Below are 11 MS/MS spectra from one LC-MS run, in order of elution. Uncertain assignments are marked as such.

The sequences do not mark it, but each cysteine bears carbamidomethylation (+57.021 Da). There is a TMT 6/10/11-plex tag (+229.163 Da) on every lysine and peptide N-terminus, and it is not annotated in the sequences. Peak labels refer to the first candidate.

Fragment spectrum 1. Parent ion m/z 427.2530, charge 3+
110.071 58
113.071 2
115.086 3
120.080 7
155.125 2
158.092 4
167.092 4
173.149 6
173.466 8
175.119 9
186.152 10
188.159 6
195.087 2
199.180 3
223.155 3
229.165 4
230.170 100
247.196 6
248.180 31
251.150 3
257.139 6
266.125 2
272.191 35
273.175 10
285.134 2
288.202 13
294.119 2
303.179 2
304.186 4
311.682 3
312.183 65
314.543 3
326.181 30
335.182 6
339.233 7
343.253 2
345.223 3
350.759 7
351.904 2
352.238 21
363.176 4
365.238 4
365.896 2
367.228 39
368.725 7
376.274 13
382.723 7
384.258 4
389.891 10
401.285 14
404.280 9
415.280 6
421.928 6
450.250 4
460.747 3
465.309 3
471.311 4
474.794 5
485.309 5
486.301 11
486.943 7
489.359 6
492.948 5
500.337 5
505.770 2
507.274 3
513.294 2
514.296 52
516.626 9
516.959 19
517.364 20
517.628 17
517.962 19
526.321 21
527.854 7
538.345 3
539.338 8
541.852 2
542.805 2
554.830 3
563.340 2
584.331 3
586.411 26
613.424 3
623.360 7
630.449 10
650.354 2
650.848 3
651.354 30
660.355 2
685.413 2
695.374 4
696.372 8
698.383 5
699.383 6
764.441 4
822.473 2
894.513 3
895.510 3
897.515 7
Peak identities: nothing assigned
Peptide call: not identified

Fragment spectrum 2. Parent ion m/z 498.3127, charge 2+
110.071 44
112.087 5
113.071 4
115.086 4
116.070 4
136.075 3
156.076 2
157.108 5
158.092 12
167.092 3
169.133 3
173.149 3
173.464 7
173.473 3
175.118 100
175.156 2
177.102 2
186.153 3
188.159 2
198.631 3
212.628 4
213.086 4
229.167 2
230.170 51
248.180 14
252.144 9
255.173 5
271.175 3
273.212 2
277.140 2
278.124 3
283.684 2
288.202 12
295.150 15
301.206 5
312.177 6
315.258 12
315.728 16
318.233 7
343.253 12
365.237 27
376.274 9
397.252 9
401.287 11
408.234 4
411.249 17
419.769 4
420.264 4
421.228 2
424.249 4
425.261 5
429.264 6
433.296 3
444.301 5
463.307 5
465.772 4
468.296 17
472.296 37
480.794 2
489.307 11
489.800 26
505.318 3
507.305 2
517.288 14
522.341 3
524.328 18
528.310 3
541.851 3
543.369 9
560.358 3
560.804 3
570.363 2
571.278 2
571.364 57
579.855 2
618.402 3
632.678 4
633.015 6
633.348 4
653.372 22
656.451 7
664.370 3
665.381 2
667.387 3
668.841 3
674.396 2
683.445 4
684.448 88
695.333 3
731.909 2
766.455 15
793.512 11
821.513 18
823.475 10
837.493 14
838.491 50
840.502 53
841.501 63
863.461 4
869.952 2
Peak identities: nothing assigned
Peptide call: not identified

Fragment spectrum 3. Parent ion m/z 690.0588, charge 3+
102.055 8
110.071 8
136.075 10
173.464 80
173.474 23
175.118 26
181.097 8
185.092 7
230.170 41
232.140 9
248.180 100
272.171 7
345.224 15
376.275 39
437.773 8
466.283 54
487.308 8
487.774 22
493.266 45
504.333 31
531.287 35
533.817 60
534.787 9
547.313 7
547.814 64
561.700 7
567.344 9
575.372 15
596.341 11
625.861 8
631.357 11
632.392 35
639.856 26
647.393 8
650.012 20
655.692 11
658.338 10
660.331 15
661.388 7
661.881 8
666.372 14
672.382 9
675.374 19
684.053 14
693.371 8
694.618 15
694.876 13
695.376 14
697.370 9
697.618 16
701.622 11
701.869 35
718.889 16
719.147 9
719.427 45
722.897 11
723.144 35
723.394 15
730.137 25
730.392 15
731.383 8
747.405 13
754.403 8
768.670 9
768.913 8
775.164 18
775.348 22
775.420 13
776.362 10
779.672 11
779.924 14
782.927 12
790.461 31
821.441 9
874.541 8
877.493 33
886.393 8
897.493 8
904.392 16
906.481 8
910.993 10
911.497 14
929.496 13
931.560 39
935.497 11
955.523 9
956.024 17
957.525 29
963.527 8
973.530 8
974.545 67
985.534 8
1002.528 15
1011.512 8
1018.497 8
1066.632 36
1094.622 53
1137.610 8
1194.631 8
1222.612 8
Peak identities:
974.545: y7
547.814: b5(2+)
466.283: b4(2+)
1094.622: b5
376.275: y1
931.560: b4
1066.632: a5
877.493: y6
790.461: y5
957.525: y7-17
639.856: b7(2+)
487.774: y7(2+)
684.053: parent-18(3+)
631.357: b7-17(2+)
596.341: b6(2+)
136.075: immonium Y
697.370: b8(2+)
1137.610: y8
102.055: immonium E
Peptide call: WKSAYPSDGELK
Certainty: 0.45
Other candidates: none found

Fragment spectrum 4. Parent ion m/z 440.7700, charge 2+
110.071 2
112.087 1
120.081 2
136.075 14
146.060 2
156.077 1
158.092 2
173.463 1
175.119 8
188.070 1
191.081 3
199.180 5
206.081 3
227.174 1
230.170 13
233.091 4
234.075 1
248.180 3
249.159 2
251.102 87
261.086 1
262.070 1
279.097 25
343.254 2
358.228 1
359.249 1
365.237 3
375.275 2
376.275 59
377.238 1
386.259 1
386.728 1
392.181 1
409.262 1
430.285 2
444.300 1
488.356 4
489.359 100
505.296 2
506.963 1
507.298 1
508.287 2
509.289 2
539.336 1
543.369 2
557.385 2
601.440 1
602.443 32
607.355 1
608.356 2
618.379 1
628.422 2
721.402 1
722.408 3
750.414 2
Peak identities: nothing assigned
Peptide call: not identified

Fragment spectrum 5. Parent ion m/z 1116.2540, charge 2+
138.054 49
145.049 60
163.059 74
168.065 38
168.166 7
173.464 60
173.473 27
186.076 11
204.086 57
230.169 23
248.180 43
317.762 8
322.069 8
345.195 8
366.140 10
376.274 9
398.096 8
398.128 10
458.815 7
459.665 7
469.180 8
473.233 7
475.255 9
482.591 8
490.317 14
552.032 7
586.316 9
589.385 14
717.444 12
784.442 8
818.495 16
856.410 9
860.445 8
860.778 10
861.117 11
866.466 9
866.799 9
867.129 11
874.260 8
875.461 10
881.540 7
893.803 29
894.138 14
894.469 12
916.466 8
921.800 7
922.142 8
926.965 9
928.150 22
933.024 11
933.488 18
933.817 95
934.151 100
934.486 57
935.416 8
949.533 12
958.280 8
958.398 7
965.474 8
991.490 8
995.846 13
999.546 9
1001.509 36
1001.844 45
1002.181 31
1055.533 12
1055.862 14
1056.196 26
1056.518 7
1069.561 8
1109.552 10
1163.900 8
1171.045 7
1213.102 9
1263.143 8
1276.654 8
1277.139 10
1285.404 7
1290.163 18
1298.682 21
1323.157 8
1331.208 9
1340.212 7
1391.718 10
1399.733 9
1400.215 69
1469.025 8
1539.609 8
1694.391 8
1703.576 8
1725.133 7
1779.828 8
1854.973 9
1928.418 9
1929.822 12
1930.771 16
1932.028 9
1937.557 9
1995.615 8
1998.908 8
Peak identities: nothing assigned
Peptide call: no peptide assigned

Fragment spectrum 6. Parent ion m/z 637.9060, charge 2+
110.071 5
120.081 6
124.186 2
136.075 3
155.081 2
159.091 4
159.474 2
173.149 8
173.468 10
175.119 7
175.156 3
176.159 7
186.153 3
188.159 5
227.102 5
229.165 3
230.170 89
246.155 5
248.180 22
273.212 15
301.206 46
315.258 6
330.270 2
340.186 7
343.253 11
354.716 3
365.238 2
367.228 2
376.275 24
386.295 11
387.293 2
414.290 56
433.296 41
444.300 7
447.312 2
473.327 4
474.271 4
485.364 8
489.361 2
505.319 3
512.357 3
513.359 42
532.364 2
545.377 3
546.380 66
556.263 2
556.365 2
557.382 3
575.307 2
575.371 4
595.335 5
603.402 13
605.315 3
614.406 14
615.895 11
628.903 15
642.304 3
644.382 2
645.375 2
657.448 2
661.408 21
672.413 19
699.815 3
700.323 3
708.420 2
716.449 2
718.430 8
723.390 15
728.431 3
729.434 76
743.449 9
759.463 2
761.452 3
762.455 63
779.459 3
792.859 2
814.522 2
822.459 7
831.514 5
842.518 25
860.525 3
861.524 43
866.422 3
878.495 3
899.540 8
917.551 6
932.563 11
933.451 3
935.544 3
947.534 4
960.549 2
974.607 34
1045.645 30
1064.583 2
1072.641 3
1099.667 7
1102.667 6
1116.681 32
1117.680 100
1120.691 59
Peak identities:
230.170: cleaved tag
729.434: b5
546.380: y3
414.290: b2
861.524: y6
376.275: y1
661.408: y4
628.903: parent-18(2+)
614.406: b4
932.563: y7
386.295: a2
343.253: b1
899.540: b7
315.258: a1
473.327: a3
644.382: y4-17
489.361: y2
Peptide call: LASLDGIK
Certainty: 0.70
Other candidates: none found

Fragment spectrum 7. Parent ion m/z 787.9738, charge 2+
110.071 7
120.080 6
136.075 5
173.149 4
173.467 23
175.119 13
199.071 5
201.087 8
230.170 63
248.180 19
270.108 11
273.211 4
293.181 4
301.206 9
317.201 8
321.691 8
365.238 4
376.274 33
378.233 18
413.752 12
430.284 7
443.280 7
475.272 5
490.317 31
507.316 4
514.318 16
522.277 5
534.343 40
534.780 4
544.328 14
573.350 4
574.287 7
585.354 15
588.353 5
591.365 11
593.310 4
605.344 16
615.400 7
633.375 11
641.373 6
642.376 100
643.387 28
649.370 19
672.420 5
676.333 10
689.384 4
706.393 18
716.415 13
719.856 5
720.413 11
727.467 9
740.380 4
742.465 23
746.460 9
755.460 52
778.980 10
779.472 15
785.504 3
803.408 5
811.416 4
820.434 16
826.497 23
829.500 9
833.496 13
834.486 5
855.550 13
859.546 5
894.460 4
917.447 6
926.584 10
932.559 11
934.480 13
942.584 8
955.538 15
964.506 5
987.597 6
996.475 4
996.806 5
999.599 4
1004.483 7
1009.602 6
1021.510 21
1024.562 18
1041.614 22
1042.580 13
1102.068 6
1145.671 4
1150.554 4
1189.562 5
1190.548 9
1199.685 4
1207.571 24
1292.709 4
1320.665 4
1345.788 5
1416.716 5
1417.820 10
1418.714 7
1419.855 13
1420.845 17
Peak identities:
230.170: cleaved tag
376.274: y1
490.317: b2
779.472: parent-17(2+)
716.415: b4
633.375: y4
591.365: a3
778.980: parent-18(2+)
746.460: y5
829.500: b5
942.584: b6
120.080: immonium F
859.546: y6
1199.685: b9
999.599: b7
Peptide call: IFEPILGEAK
Certainty: 0.45
Other candidates: none found

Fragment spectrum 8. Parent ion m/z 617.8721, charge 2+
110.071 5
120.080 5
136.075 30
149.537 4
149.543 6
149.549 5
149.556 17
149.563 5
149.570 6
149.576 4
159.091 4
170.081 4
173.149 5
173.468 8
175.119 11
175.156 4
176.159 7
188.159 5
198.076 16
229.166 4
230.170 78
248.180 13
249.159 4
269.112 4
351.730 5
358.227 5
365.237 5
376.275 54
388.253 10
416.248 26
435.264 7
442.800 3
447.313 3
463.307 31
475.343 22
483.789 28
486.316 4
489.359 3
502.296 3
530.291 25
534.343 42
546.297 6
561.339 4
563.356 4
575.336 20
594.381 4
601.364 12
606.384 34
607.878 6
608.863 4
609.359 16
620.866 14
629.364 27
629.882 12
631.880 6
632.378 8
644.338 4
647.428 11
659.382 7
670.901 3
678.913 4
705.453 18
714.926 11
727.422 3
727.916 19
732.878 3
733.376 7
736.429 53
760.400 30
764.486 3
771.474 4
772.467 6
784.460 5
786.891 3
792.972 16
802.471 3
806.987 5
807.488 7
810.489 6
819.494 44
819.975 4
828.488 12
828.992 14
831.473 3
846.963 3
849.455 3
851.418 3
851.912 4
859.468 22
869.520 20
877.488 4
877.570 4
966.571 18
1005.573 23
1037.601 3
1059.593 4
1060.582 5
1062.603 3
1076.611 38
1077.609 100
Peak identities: nothing assigned
Peptide call: unidentified

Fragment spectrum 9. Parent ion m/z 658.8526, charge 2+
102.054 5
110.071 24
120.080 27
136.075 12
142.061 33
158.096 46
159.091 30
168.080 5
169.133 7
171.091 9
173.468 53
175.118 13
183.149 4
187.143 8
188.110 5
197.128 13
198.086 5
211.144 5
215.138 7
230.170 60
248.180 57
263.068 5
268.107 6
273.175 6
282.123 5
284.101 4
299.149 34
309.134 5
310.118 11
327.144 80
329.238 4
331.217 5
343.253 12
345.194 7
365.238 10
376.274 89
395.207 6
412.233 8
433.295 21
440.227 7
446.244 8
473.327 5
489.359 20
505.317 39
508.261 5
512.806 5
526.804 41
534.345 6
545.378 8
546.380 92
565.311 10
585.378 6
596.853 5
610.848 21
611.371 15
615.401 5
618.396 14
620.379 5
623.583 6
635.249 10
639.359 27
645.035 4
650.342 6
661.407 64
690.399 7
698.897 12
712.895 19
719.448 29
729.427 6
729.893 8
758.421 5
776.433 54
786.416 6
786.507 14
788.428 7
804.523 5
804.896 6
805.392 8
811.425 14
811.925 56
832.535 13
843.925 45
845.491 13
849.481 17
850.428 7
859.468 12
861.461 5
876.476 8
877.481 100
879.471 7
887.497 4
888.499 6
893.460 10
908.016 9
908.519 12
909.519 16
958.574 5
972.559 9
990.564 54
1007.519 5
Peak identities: nothing assigned
Peptide call: no reliable match

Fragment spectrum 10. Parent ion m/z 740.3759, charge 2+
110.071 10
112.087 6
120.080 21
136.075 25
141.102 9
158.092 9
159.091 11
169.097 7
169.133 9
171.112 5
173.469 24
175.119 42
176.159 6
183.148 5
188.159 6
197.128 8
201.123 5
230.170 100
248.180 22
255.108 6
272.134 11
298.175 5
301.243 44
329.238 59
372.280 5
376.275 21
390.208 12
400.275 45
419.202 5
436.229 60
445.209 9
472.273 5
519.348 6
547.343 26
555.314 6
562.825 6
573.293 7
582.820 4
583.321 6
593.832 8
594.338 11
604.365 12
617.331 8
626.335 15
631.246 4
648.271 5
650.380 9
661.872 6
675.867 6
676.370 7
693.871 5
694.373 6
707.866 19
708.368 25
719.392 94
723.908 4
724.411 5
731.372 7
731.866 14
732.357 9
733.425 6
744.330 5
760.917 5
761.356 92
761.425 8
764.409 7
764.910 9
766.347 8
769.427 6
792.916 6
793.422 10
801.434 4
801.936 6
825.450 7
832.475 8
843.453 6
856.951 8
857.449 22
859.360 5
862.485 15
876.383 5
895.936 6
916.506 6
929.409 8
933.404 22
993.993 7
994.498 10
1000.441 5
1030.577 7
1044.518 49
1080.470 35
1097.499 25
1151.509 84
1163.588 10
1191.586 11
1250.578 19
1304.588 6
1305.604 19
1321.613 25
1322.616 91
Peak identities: nothing assigned
Peptide call: no peptide assigned

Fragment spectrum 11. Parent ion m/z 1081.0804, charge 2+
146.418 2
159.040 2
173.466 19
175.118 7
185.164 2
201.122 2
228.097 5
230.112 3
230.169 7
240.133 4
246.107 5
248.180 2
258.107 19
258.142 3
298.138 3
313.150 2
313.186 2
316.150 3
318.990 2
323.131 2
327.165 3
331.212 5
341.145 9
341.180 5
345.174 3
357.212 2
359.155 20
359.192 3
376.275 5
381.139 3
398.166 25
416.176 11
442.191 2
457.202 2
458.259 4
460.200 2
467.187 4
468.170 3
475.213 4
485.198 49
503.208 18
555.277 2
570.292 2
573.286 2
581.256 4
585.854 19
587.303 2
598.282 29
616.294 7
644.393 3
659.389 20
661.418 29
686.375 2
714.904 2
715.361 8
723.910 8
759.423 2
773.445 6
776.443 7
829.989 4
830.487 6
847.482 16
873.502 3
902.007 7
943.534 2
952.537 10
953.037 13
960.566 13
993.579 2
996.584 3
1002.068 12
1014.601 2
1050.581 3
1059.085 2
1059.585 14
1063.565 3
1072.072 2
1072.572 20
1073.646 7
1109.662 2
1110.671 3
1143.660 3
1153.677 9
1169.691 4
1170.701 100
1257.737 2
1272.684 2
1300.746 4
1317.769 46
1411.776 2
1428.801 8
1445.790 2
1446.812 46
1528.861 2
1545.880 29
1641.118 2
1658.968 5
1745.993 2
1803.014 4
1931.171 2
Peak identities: nothing assigned
Peptide call: no peptide assigned

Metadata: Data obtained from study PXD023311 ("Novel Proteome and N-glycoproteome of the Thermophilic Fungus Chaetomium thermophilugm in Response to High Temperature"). The sample analysed here came from Thermochaetoides thermophila. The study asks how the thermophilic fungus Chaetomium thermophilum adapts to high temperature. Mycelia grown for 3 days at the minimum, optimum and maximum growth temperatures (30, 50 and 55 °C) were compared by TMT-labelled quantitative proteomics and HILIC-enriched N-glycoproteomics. Sample conditions: strain: CGMCC 3.17990; material: mycelium; medium: CCM medium; time: 3 days growth; temperature: 30, 50 and 55 °C mixed in one TMT set; fraction: 11. Enzyme: trypsin. Setup: Q Exactive Plus, HCD.